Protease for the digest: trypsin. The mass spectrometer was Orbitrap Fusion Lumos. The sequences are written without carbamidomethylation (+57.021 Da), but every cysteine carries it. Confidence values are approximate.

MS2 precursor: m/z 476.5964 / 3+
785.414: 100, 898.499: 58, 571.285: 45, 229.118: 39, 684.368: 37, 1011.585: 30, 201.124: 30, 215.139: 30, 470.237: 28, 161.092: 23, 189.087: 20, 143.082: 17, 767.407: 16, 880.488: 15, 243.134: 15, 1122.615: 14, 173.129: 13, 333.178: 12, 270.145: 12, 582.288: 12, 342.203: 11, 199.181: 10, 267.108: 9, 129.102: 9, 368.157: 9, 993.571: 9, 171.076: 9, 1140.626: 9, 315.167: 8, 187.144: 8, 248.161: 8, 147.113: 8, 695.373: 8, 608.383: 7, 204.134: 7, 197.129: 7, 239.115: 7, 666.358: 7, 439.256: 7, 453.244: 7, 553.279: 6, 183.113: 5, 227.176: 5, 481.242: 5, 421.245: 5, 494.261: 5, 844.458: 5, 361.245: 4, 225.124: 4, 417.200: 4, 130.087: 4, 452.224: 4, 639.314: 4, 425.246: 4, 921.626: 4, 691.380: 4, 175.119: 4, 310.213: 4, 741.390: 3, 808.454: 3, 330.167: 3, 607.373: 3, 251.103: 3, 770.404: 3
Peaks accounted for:
y1-18: 129.10
y1-17: 130.09
y1: 147.11
a2: 161.09
b2-18: 171.08
internal TV-28: 173.13
internal TV-18: 183.11
internal LT-28: 187.14
b2: 189.09
internal LT-18: 197.13
internal LL-28: 199.18
internal TV: 201.12
y2: 204.13
internal LT: 215.14
internal EL-18: 225.12
internal LL: 227.18
internal VE: 229.12
internal TH: 239.12
internal EL: 243.13
internal HE: 267.11
b3-18: 270.15
y3-18: 315.17
internal TVE: 330.17
y3: 333.18
internal VEL: 342.20
internal THE: 368.16
b4: 417.20
y4-18: 452.22
internal TLTH: 453.24
y4: 470.24
internal LTHE: 481.24
y5-18: 553.28
y5: 571.29
y6-18: 666.36
y6: 684.37
y7-18: 767.41
y7: 785.41
y8-18: 880.49
y8: 898.50
y9-18: 993.57
y9: 1011.59
y10-18: 1122.62
y10: 1140.63
Possible sequences:
- STVELLTLTHEGK: 99%
Molecular formula: C62H106N16O22 | Calculated mass: 1426.7668 Da | Share of listed intensity explained: 86% | Bonds covered: 11 of 12 | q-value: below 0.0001 | From protein: Dynein regulatory complex protein 1 (g.11809, A0A1B6H2U9) | Neutral mass: 1426.767 Da